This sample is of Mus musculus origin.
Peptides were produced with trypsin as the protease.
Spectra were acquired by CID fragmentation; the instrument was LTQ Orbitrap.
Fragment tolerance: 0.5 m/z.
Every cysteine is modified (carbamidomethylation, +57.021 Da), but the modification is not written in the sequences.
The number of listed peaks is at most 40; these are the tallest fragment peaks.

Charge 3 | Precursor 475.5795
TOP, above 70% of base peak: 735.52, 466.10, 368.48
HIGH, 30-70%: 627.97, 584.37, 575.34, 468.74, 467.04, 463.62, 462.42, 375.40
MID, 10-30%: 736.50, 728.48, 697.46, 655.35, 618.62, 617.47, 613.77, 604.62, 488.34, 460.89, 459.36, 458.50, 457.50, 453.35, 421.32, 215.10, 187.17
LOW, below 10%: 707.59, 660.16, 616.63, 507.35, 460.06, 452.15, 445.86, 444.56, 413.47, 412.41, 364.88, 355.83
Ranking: {"AVGPSSTQLYM[Oxidation]VR": "firm"}
Formula: C61H101N17O20S | Mass error: +2.6 ppm | Bonds covered: 5 of 12 | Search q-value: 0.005 | Measured neutral mass: 1423.717 Da | Order not fixed by the main ion series: A1-V2, G3-S5, S6-Q8, M11-R13
Peak identities: y11++ = 627.97, y4 = 584.37, y3 = 421.32, y5 = 697.46, b8 = 728.48, b5 or b9-H2O++ = 412.41, y8++ = 507.35, b8-H2O++ = 355.83, b8++ = 364.88